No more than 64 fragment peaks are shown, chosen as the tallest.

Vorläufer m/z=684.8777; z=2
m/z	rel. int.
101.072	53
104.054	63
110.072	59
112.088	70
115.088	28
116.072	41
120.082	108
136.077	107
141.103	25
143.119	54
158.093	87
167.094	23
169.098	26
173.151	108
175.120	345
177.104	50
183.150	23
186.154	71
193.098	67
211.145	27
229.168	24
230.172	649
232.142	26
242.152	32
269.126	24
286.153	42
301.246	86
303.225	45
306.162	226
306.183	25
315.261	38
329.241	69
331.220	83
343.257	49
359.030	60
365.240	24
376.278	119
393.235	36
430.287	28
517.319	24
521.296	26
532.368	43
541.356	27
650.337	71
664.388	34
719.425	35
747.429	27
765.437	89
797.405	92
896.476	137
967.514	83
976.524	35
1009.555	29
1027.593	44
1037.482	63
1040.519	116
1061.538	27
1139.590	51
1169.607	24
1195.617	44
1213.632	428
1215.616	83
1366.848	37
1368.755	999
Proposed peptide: (tmt)-VTSFTMAVQR
Reliability: confident
Alternatives: none found
Chemical formula: C57[13C]4H102N15[15N]O17S
Explained intensity: 54%
Bond coverage: 8 of 9
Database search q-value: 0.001
Measured neutral mass: 1367.741 Da
Order taken from the database: V8-Q9
Fragment matches: 101.072 -> imm(Q) | 104.054 -> imm(M) | 112.088 -> imm(R-NH3) | 120.082 -> imm(F) | 158.093 -> y1-NH3 | 175.120 -> y1 | 230.172 -> intact tag | 286.153 -> y2-NH3 | 301.246 -> a1 | 329.241 -> b1 | 430.287 -> b2 | 517.319 -> b3 | 664.388 -> b4 | 747.429 -> b5-H2O | 765.437 -> b5 | 896.476 -> b6 | 967.514 -> b7 | 1040.519 -> y9 | 1368.755 -> p

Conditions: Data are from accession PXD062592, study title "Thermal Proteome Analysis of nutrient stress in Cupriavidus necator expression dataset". The biological source of the sample is Cupriavidus necator H16. Sample conditions: strain: H16; material: cells. The digesting enzyme was trypsin. Recorded on Q Exactive. Processing: isotope clusters collapsed and converted to charge 1; other peaks left as measured.